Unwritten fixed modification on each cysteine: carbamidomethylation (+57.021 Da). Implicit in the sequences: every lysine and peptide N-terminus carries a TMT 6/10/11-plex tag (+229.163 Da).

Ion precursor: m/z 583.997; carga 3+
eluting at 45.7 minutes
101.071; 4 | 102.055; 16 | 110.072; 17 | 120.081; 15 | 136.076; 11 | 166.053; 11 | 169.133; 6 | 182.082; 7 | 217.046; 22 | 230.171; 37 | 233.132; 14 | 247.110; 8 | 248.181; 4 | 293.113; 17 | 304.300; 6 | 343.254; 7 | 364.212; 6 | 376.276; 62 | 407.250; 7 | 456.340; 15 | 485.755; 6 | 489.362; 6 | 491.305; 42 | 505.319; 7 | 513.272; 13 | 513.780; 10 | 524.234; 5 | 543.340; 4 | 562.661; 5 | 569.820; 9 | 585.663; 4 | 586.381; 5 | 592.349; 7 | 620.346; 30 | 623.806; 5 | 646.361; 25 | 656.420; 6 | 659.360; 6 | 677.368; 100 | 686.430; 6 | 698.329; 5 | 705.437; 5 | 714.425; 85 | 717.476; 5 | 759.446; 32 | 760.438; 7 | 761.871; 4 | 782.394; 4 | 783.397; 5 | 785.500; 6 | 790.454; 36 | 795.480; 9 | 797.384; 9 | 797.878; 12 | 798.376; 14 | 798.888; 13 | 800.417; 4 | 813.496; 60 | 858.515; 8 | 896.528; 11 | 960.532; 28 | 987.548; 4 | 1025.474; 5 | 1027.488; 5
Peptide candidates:
  LIEEVM(+15.99)IGEDK	0.99
Chemical formula: C71[13C]8H134N14[15N]2O25S
Intensity explained: 59%
Backbone bonds with an ion: 9 of 10
Protein's organism: Rattus norvegicus
Precursor neutral mass: 1748.969 Da
Residues whose order the peaks leave open: none
Assigned peaks: 102.06 imm(E); 230.17 whole tag; 247.11 VM(+15.99) internal; 343.25 b1; 376.28 y1; 456.34 b2; 491.31 y2; 562.66 prec-CH4SO^3; 620.35 y3; 659.36 y4-H2O; 677.37 y4; 686.43 a4; 714.43 b4; 785.50 a5; 790.45 y5; 795.48 b5-H2O; 813.50 b5; 896.53 b6-CH4SO; 960.53 b6

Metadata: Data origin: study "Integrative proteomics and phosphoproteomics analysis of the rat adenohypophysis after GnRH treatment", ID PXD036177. The biological source of the sample is Rattus norvegicus. The sample: material: adenohypophysis; multiplexed conditions: negative control and GnRH (gonadorelin) treated. Proteins were subjected to digestion with trypsin. Instrument: Q Exactive HF; fragmentation: HCD.